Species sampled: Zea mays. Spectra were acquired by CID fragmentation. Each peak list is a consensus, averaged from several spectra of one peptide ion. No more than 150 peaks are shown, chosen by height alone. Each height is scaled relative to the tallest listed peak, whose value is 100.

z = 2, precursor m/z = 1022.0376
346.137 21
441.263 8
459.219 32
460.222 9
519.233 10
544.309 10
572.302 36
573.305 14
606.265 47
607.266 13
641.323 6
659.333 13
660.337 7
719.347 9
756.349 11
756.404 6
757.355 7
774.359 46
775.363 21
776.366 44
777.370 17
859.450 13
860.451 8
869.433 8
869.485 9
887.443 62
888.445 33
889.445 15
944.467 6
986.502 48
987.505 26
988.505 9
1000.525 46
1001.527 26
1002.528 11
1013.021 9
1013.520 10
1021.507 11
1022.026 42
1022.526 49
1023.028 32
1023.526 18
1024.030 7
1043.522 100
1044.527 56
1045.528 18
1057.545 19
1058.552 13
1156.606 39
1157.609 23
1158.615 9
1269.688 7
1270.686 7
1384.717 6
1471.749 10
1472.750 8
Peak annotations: 519.23 -> y4, 606.27 -> y5, 719.35 -> y6, 776.37 -> y7, 986.50 -> y9, 1043.52 -> y10, 1156.61 -> y11, 1269.69 -> y12, 1384.72 -> y13, 1471.75 -> y14, 346.14 -> b3, 459.22 -> b4, 572.30 -> b5, 659.33 -> b6, 774.36 -> b7, 887.44 -> b8, 1000.53 -> b9, 1057.55 -> b10, 641.32 -> b6-18, 756.35 -> b7-18, 869.43 -> b8-18, 544.31 -> a5, 859.45 -> a8, 1013.02 -> precursor-18(2+), 1022.03 -> precursor(2+), 441.26 -> int. DVLL, 460.22 -> b4 M+1, 573.31 -> b5 M+1, 607.27 -> y5 M+1, 660.34 -> b6 M+1, 757.36 -> b7-18 M+1, 775.36 -> b7 M+1, 777.37 -> y7 M+1, 860.45 -> a8 M+1, 888.45 -> b8 M+1, 889.45 -> b8 M+2, 987.51 -> y9 M+1, 988.51 -> y9 M+2, 1001.53 -> b9 M+1, 1002.53 -> b9 M+2, 1013.52 -> precursor-18(2+) M+1, 1022.53 -> precursor(2+) M+1, 1023.03 -> precursor(2+) M+2, 1023.53 -> precursor(2+) M+3, 1044.53 -> y10 M+1, 1045.53 -> y10 M+2, 1058.55 -> b10 M+1, 1157.61 -> y11 M+1, 1158.62 -> y11 M+2, 1270.69 -> y12 M+1, 1472.75 -> y14 M+1
Peptide call: MDVLLSDILGPIGISQDEK
Match confidence: very high
PTMs: none
Molecular formula: C89H151N21O31S
Bonds covered: 12 of 18
Residues the ladder does not order: M1-V3, P11-I12, Q16-K19